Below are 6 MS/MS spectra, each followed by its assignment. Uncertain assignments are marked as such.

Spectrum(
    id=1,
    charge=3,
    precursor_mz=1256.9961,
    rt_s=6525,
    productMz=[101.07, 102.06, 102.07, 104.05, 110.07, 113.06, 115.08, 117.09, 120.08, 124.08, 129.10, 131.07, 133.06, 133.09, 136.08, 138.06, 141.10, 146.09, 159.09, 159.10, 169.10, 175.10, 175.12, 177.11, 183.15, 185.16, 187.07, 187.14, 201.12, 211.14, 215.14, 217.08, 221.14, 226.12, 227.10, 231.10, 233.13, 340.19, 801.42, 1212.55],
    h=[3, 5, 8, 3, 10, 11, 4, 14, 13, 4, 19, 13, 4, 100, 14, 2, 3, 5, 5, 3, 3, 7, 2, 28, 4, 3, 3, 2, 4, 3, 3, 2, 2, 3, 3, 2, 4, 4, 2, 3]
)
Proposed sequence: KGNYAERVGAGAPVYM[Oxidation]AAVLEYLTAEILELAGNAAR picked at isotope +1 (confidence 45%)
Labelled peaks:
  102.06 imm E
  104.05 imm M
  136.08 imm Y
  159.10 y3^2
  169.10 b2-NH3
  175.12 y1
  801.42 y8

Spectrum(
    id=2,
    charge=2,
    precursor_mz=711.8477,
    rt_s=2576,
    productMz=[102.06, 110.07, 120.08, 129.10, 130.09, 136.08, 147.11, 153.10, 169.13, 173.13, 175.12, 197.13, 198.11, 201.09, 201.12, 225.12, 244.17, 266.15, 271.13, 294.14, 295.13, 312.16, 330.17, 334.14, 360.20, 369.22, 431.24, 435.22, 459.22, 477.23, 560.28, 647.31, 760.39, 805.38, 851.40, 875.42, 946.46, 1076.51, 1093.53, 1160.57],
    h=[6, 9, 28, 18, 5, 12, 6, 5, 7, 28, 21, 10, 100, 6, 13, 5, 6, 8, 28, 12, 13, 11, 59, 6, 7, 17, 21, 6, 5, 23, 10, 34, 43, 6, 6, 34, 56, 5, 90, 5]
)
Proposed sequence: SK[Glutaryl]FADLSEAANR (confidence 90%)
Elemental formula: C60H95N17O23
Mass error: +1.5 ppm
Stretches of unproven order: S1-K2, A10-N11
Labelled peaks:
  102.06 imm E
  120.08 imm F
  173.13 internal-LS-CO
  175.12 y1
  201.09 internal-EA
  201.12 internal-LS
  312.16 b2-H2O
  330.17 b2
  334.14 internal-FAD
  360.20 y3
  431.24 y4
  459.22 b3-H2O
  477.23 b3
  560.28 y5
  647.31 y6
  760.39 y7
  875.42 y8
  946.46 y9
  1076.51 y10-NH3
  1093.53 y10

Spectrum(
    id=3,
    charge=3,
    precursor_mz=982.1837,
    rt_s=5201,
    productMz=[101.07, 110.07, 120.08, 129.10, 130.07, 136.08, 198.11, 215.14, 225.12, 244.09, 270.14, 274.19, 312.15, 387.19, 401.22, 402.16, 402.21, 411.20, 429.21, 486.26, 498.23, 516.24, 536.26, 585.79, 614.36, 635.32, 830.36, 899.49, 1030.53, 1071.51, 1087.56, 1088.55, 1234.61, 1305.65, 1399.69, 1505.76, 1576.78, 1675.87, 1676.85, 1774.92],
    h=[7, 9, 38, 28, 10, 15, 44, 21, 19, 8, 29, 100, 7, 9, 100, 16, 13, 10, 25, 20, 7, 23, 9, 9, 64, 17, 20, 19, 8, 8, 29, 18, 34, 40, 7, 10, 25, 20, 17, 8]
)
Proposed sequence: K[Glutaryl]WSANEIQVVVATVAFGMGIDKPDVR (confidence 90%)
Elemental formula: C132H210N34O40S
Mass error: +4.4 ppm
Stretches of unproven order: K1-W2, A4-E6, I7-Q8, T13-V14, G19-D21, P23-D24, V25-R26
Labelled peaks:
  101.07 imm Q
  120.08 imm F
  215.14 a1
  244.09 internal-NE
  274.19 y2
  312.15 internal-PDV
  401.22 a2
  402.16 internal-SANE
  411.20 b2-H2O
  429.21 b2
  486.26 y4
  498.23 b3-H2O
  516.24 b3
  536.26 b8^2
  585.79 b9^2
  614.36 y5
  635.32 b10^2
  830.36 b6
  899.49 y8
  1030.53 y9
  1071.51 b8
  1087.56 y10
  1234.61 y11
  1305.65 y12
  1505.76 y14
  1576.78 y15
  1675.87 y16
  1774.92 y17

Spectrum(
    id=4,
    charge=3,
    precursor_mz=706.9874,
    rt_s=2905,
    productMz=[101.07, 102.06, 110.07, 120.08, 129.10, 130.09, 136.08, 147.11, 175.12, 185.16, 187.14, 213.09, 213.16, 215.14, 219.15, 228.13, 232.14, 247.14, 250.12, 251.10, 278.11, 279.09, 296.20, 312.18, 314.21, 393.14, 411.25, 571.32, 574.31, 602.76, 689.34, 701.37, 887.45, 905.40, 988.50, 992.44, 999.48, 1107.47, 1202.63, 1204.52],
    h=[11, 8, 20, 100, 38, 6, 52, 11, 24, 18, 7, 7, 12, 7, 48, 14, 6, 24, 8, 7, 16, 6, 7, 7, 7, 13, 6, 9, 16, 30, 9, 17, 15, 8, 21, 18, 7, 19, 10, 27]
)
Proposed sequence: FVINYDYPN[Deamidated]SSEDYVHR (confidence 99%)
Elemental formula: C96H131N23O32
Mass error: +3.5 ppm
Stretches of unproven order: F1-V2, I3-Y7, S11-E12
Labelled peaks:
  102.06 imm E
  110.07 imm H
  120.08 imm F
  136.08 imm Y
  175.12 y1
  185.16 internal-VI-CO
  213.09 internal-PN[Deamidated]
  213.16 internal-VI
  219.15 a2
  228.13 internal-IN
  247.14 b2
  250.12 internal-NY-CO
  278.11 internal-NY
  312.18 y2
  393.14 internal-NYD
  411.25 y3
  574.31 y4
  602.76 y10^2
  689.34 y5
  905.40 y7
  992.44 y8
  1107.47 y9
  1204.52 y10

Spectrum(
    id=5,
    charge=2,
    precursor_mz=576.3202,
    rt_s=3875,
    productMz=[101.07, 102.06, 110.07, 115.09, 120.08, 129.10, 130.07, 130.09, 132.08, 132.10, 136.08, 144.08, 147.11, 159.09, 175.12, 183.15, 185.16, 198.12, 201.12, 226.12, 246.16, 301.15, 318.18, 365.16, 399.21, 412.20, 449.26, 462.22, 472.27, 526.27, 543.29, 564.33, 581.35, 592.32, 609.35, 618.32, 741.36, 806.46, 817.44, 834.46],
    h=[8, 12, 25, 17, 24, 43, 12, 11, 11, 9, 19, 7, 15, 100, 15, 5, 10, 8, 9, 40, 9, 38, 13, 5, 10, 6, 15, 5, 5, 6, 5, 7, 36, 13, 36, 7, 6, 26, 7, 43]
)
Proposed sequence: QNRPIPQWI (confidence 98%)
Elemental formula: C53H82N16O13
Mass error: +1.0 ppm
Specificity: one end was not made by the enzyme
Stretches of unproven order: Q1-R3, P4-I5, P6-Q7
Labelled peaks:
  101.07 a1
  132.10 y1
  159.09 imm W
  318.18 y2
  399.21 b3
  412.20 internal-PQW
  526.27 y4-NH3
  543.29 y4
  581.35 a5
  592.32 b5-NH3
  609.35 b5
  806.46 a7
  817.44 b7-NH3
  834.46 b7

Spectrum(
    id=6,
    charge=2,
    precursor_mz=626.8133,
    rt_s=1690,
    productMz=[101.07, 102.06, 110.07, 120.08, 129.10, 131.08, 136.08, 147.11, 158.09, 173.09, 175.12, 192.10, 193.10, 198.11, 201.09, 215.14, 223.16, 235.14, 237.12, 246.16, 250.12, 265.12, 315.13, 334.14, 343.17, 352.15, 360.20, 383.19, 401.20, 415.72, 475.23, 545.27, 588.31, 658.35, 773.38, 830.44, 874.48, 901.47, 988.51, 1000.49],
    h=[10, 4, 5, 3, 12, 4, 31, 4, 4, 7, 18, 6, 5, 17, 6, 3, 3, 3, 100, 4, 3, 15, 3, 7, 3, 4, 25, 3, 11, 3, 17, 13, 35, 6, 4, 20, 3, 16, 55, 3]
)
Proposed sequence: TYSAK[Glutaryl]LDNAR (confidence 90%)
Elemental formula: C53H85N15O20
Mass error: +2.0 ppm
Stretches of unproven order: T1-Y2
Labelled peaks:
  136.08 imm Y
  158.09 y1-NH3
  175.12 y1
  237.12 a2
  246.16 y2
  265.12 b2
  334.14 b3-H2O
  343.17 y3-NH3
  352.15 b3
  360.20 y3
  383.19 internal-SAK[Glutaryl]-H2O
  401.20 internal-SAK[Glutaryl]
  415.72 y6^2
  475.23 y4
  588.31 y5
  830.44 y6
  901.47 y7
  988.51 y8

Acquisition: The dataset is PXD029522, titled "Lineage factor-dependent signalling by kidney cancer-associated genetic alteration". Taxon: Homo sapiens. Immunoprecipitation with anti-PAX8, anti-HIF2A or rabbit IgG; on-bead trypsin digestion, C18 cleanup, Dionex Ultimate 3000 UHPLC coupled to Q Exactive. Enzyme: trypsin. Instrument: Q Exactive; fragmentation: HCD.